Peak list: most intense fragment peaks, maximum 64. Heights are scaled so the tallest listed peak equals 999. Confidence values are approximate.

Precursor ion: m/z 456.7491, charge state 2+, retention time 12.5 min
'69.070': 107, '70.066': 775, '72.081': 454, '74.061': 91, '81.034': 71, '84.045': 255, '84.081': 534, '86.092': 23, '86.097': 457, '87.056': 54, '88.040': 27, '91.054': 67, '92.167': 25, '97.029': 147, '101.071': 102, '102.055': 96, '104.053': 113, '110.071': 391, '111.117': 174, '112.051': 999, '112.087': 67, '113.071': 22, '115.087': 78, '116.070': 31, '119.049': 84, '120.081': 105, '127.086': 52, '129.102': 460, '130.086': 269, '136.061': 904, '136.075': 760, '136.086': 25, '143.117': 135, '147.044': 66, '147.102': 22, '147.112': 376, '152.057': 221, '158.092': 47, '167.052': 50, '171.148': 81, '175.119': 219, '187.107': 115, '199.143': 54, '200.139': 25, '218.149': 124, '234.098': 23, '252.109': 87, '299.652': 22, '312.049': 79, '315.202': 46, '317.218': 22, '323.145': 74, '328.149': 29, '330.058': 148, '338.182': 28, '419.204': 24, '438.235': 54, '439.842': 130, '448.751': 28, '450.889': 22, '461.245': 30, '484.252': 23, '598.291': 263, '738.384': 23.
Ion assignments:
mz,ion
147.112,y1
218.149,y2
315.202,y3
484.252,b4
598.291,b5
299.652,b5(2+)
129.102,y1-H2O
130.086,y1-NH3
200.139,y2-H2O
338.182,b3-NH3
70.066,imm. P
84.045,imm. E-H2O
84.081,imm. K-NH3
86.097,imm. L/I
87.056,imm. N
102.055,imm. E
112.087,imm. R-NH3
Likeliest peptide: (fo)-IRGENPAK
Match confidence: 45%
Other candidates: something else [55%]

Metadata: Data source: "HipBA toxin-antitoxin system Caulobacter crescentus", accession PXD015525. Source organism: Caulobacter vibrioides NA1000. Proteins were digested with trypsin. MS instrument: Q Exactive | fragmentation: HCD.